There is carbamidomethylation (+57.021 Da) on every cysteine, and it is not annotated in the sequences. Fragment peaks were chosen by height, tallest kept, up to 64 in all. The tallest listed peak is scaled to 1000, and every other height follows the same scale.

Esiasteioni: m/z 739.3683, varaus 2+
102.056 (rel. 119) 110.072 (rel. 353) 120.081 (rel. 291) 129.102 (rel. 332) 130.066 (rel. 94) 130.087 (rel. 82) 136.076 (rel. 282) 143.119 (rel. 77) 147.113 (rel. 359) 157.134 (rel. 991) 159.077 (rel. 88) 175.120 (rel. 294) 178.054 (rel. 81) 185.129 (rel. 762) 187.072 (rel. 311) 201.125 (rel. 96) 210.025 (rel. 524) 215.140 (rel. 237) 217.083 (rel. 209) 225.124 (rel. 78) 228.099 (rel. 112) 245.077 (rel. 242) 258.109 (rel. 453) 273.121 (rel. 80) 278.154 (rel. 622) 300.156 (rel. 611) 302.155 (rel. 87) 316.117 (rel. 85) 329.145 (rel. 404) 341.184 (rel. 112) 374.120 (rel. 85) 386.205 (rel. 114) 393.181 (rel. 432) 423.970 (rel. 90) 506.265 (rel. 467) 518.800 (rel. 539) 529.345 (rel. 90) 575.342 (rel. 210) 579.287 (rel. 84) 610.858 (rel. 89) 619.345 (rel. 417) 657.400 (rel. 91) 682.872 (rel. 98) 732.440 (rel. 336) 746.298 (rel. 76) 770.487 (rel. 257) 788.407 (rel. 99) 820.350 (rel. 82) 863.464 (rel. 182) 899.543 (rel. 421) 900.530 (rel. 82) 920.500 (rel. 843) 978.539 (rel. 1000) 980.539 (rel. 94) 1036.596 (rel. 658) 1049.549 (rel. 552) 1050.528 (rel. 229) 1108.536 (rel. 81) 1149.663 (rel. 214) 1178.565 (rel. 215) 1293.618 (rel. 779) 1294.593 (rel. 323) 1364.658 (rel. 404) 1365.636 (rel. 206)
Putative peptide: IADEEGMLLLDMK
Conf.: high
Chemical formula: C63H108N14O22S2
Monoisotopic mass: 1476.7204 Da
Explained intensity: 53%
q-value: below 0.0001
Precursor neutral mass: 1476.722 Da
Fragment ions:
m/z 102.056: immonium E
m/z 129.102: y1-H2O
m/z 130.087: y1-NH3
m/z 147.113: y1
m/z 157.134: a2
m/z 159.077: int(AD-CO)
m/z 185.129: b2
m/z 187.072: int(AD)
m/z 217.083: int(DE-CO)
m/z 245.077: int(DE)
m/z 278.154: y2
m/z 300.156: b3
m/z 302.155: int(GML)
m/z 316.117: int(ADE)
m/z 374.120: int(DEE)
m/z 393.181: y3
m/z 506.265: y4
m/z 619.345: y5
m/z 732.440: y6
m/z 746.298: b7
m/z 863.464: y7
m/z 920.500: y8
m/z 1049.549: y9
m/z 1178.565: y10
m/z 1293.618: y11
m/z 1364.658: y12

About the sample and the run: Proteolysis: trypsin. Acquisition was done on Q Exactive.